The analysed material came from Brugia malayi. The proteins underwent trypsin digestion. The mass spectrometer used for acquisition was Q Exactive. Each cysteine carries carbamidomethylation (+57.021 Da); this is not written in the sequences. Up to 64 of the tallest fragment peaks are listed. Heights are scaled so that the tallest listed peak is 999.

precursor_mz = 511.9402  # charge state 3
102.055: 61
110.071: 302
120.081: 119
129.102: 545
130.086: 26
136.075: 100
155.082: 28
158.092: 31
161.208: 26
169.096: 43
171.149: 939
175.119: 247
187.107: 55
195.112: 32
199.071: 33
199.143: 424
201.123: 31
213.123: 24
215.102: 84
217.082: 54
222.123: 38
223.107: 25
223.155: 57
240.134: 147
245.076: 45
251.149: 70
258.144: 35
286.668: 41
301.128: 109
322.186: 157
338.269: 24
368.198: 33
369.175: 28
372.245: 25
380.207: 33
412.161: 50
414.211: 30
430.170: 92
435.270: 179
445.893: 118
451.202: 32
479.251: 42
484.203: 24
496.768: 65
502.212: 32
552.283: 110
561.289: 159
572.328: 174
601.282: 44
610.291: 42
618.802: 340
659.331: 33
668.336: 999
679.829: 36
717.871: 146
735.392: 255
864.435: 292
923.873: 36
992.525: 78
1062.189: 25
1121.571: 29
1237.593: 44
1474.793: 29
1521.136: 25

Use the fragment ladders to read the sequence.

The precursor, m/z 511.9402 with charge state 3+, has neutral mass 1532.799 Da.

Starting from water plus a proton (19.018), the y series reads from the C-terminus:
y1 175.119: +156.101 = R
y2 322.186: +147.067 = F
y3 435.270: +113.084 = L/I
y4 572.328: +137.058 = H
y5 735.392: +163.064 = Y
y6 864.435: +129.043 = E
y7 992.525: +128.090 = K
y8 1121.571: +129.046 = E
From: last y ion; to: whole peptide (MH+); difference: 412.24 = a gap of unknown composition

Putting the steps together: <412.24>EKEYHLFR. This is not a full sequence. L stands for leucine or isoleucine, which have the same mass.

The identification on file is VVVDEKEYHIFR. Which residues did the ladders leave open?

The gap of 412.24 is VVVD, calculated 412.232.
The whole peptide comes to 1532.799 Da, against 1532.799 measured.

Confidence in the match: 0.99
Fragment matches: {"102.06": "imm(E)", "110.07": "imm(H)", "120.08": "imm(F)", "136.08": "imm(Y)", "158.09": "y1-NH3", "171.15": "a2", "175.12": "y1", "187.11": "int(VD-CO)", "199.14": "b2", "215.10": "int(VD)", "217.08": "int(DE-CO)", "223.16": "int(HI-CO)", "240.13": "int(EK-H2O)", "245.08": "int(DE)", "251.15": "int(HI)", "258.14": "int(EK)", "286.67": "y4^2+", "301.13": "int(YH)", "322.19": "y2", "368.20": "y5^2+", "412.16": "int(EYH-H2O)", "414.21": "int(YHI)", "430.17": "int(EYH)", "435.27": "y3", "445.89": "y10^3+", "496.77": "y7^2+", "502.21": "int(DEKE)", "552.28": "y8-H2O^2+", "561.29": "y8^2+", "572.33": "y4", "610.29": "y9-NH3^2+", "618.80": "y9^2+", "659.33": "y10-H2O^2+", "668.34": "y10^2+", "717.87": "y11^2+", "735.39": "y5", "864.44": "y6", "992.53": "y7", "1121.57": "y8"}